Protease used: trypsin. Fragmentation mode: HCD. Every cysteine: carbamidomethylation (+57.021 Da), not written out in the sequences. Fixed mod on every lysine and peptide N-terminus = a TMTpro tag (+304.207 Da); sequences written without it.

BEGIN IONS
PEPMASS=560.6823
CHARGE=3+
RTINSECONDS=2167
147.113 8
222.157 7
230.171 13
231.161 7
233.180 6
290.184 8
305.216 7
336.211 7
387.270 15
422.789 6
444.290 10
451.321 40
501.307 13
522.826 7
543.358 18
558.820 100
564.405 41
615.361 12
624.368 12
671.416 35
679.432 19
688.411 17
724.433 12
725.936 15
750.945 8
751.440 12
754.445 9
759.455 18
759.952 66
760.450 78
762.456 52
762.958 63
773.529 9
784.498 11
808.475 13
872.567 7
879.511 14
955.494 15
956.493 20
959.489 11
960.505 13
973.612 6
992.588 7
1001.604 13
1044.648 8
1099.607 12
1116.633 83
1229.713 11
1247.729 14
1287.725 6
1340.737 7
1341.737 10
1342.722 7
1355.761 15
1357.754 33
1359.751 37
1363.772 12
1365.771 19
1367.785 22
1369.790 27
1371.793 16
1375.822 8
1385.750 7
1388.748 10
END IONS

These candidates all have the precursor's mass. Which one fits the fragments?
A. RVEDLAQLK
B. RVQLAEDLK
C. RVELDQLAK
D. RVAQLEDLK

Option: B; peptide: RVQLAEDLK. Matched ions (b and y): 7 for A, 14 for B, 4 for C and 12 for D.

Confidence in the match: 99%
Peak identities: b1 2+ 231.161, whole tag 305.216, b3-NH3 2+ 336.211, y1 451.321, b6 2+ 501.307, b2-NH3 543.358, b7 2+ 558.820, y2 564.405, b8 2+ 615.361, b3-NH3 671.416, y3 679.432, b4-NH3 784.498, y4 808.475, b5 872.567, y5 879.511, a6 973.612, y6 992.588, b6 1001.604, b7-NH3 1099.607, b7 1116.633, b8 1229.713